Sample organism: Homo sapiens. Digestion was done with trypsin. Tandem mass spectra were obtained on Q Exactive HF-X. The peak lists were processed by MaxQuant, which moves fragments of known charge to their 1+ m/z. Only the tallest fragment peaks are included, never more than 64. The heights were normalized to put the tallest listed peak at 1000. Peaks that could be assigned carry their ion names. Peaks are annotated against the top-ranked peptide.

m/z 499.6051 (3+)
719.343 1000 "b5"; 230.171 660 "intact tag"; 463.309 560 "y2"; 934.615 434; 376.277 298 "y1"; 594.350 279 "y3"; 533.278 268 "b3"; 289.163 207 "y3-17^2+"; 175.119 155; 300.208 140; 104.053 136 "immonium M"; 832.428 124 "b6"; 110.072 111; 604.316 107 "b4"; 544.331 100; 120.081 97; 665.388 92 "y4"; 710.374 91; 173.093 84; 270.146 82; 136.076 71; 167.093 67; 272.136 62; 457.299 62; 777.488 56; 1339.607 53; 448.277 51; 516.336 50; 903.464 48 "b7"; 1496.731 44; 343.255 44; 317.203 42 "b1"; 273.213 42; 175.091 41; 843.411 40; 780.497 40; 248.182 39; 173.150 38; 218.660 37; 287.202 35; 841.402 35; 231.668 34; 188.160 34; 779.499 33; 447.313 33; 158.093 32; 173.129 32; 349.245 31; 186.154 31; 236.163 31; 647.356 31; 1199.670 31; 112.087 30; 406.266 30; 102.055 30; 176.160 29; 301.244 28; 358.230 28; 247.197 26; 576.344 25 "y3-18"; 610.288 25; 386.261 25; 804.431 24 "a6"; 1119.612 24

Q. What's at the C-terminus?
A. It is lysine (K).

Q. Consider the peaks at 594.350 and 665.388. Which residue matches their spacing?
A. The step is 71.038; alanine (A) has residue mass 71.037 and matches it.

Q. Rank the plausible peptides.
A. (tmt)-STDADLAMSK(tmt)
Estimated probability: 0.99
Other possibilities: none